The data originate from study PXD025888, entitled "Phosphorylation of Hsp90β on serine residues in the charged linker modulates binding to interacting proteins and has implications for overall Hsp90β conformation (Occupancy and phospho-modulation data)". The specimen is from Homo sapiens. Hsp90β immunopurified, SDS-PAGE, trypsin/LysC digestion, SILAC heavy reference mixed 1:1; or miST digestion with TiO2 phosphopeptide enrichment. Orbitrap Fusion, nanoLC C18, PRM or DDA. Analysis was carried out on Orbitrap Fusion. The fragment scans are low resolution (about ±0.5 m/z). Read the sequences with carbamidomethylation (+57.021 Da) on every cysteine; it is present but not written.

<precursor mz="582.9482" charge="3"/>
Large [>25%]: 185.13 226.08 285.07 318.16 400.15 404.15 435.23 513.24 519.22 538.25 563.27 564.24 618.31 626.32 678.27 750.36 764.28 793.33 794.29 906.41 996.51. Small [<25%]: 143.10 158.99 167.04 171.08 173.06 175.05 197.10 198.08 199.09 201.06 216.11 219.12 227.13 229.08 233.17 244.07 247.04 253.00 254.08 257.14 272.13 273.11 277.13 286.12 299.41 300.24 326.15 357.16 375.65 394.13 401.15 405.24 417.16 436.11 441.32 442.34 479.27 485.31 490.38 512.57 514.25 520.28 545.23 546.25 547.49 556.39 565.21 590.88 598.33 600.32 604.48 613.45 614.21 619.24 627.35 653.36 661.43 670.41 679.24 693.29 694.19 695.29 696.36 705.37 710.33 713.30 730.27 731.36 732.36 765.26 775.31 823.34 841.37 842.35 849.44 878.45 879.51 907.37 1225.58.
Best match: FHDLLSQLDDQYSR[+10.0083], almost certain, 99%
Elemental formula: C70[13C]6H113N17[15N]4O26 | Error: -1.2 ppm | From protein: Signal transducer and activator of transcription 1-alpha/beta (STAT1, P42224) | Location: 57-70 | Taxon: Homo sapiens | Observed mass: 1745.823 Da
Interpreted peaks: 143.10 = b2^2+ | 185.13 = y1 | 257.14 = a2 or b4^2+ | 272.13 = y2 | 285.07 = b2 | 357.16 = b6^2+ | 400.15 = b3 | 401.15 = b3 13C | 417.16 = y3-H2O | 435.23 = y3 | 436.11 = y3 13C | 513.24 = b4 | 514.25 = b4 13C | 545.23 = y4-H2O | 546.25 = y4-NH3 | 563.27 = y4 | 598.33 = a5 | 626.32 = b5 | 678.27 = y5 | 679.24 = y5 13C | 713.30 = b6 | 775.31 = y6-H2O | 793.33 = y6 | 794.29 = y6 13C | 841.37 = b7 | 842.35 = b7 13C | 906.41 = y7 | 907.37 = y7 13C